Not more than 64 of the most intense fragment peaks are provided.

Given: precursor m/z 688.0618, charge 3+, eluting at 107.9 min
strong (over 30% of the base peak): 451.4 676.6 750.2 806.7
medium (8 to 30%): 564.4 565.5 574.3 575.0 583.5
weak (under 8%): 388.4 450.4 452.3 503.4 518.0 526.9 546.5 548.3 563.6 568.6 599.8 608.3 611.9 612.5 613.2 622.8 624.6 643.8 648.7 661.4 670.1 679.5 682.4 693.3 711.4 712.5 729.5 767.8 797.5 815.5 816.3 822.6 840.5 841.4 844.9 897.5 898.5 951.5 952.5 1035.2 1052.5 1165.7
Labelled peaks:
  451.4 y1
  564.4 y2
  711.4 y3
  897.5 y5
  815.5 y11²⁺
  951.5 b5
  1052.5 b6
  526.9 b6²⁺
  583.5 b7²⁺
  611.9 b8²⁺
  676.6 b9²⁺
  750.2 b10²⁺
  806.7 b11²⁺
  574.3 b7-H2O²⁺
  452.3 y1 M+1
  565.5 y2 M+1
  712.5 y3 M+1
  898.5 y5 M+1
  952.5 b5 M+1
Best candidate: [TMTpro]-QFEELTLGEFLK[TMTpro]
Est. probability: 99%
Lower-ranked matches: nothing close
Formula: C84[13C]14H154N16[15N]4O27
Explained intensity: 85%
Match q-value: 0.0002
Protein match: Baculoviral IAP repeat-containing protein 5 (BIRC5, O15392)
Protein positions: 92-103
Species: Homo sapiens
Order taken from the database: F2-L5

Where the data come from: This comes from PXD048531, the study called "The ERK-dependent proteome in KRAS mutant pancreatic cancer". Source species: Homo sapiens. Recorded for this sample: material: cultured cells; health: pancreatic ductal adenocarcinoma (KRAS mutant); extract: total peptides (global proteome); multiplexed conditions: SCH772984 1 uM vs vehicle (DMSO), 1 h and 24 h; fraction: 8. Enzymatic digestion was performed using trypsin. The instrument was Orbitrap Fusion Lumos, and the fragmentation method was CID. Fragment tolerance: 0.5 m/z.